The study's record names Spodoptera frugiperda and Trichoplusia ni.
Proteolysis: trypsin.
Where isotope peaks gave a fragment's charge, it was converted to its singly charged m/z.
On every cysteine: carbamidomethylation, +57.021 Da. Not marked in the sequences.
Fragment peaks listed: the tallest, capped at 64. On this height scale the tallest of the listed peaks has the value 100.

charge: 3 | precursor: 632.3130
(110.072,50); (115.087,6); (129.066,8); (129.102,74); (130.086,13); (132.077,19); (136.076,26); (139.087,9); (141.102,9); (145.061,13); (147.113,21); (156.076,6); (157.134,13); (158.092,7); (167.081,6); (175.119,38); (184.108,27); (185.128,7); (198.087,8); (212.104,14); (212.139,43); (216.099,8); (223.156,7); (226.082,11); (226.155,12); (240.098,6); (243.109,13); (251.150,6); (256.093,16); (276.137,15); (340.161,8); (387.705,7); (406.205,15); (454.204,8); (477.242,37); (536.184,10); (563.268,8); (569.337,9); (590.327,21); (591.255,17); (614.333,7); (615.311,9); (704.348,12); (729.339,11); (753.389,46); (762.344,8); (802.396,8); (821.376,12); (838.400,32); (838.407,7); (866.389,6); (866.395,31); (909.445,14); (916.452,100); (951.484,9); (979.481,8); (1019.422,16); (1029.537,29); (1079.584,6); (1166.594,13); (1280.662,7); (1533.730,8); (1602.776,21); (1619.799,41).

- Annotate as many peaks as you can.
  175.119: y1
406.205: y4
477.242: y5
590.327: y6
753.389: y7
916.452: y8
1029.537: y9
1166.594: y10
1619.799: y14
276.137: b2
729.339: b6
866.395: b7
979.481: b8
158.092: y1-17
1602.776: y14-17
212.139: b2-64
802.396: b7-64
563.268: b9-17(2+)
838.400: a7
951.484: a8
129.066: internal-AG
145.061: internal-GS
157.134: internal-IA-28
184.108: internal-PN-28
185.128: internal-IA
198.087: internal-AGS-18
212.104: internal-PN
216.099: internal-AGS
223.156: internal-HI-28
226.155: internal-KP
243.109: internal-NQ
251.150: internal-HI
340.161: internal-PNQ
454.204: internal-PNQN
704.348: internal-PNQNHI
110.072: imm H
136.076: imm Y

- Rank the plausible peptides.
  M(ox)KPNQNHIYYIAGSSR 0.99

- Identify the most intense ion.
  m/z 916.452 corresponds to y8, i.e. the last 8 residues (YYIAGSSR), charge 1+.

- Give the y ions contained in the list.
  y1, y4, y5, y6, y7, y8, y9, y10 and y14.

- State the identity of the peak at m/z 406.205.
  The ion observed at m/z 406.205 is y4. It represents the last 4 residues (GSSR), charge 1+.

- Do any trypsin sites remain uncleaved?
  No.